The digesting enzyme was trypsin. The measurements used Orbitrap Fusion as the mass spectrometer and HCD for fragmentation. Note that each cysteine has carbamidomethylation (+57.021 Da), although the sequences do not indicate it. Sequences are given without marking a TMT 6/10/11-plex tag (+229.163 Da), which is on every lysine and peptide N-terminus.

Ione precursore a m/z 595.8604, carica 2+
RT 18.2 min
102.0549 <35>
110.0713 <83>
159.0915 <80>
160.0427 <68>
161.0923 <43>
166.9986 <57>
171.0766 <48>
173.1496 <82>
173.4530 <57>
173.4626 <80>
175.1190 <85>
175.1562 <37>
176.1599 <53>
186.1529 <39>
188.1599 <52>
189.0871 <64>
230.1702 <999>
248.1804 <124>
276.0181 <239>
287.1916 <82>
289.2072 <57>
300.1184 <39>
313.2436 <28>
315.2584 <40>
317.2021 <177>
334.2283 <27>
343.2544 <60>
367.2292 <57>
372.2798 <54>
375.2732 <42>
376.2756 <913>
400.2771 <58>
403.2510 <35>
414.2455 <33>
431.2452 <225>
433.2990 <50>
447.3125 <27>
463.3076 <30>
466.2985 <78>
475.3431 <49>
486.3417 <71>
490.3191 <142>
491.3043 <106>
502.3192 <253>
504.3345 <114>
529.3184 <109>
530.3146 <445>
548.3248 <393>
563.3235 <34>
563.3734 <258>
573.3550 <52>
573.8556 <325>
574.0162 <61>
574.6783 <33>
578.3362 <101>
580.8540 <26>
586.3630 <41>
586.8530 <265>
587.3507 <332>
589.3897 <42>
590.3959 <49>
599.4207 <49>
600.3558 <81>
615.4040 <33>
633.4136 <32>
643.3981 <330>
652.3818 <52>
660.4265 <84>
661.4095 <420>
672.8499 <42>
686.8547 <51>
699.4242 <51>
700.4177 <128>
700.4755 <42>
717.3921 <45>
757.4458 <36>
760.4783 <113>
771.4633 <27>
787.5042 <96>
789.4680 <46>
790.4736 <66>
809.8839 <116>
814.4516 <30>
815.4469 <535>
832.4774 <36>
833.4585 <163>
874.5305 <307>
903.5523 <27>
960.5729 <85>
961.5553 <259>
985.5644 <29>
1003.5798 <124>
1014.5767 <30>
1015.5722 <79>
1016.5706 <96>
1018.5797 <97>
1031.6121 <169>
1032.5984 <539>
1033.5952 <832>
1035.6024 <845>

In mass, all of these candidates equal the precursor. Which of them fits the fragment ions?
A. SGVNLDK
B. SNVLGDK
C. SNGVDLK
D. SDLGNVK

Pick B, SNVLGDK. Matching b and y ions: 6 for A, 11 for B, 6 for C and 6 for D.

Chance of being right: 0.99
Matched peaks: 230.17 -> intact tag, 376.28 -> y1, 815.45 -> b6, 530.31 -> b3, 661.41 -> y4, 548.32 -> y3, 587.35 -> precursor-NH3 2+, 643.40 -> b4, 586.85 -> precursor-H2O 2+, 502.32 -> a3, 431.25 -> b2, 317.20 -> b1, 700.42 -> b5, 760.48 -> y5, 491.30 -> y2, 289.21 -> a1, 403.25 -> a2, 615.40 -> a4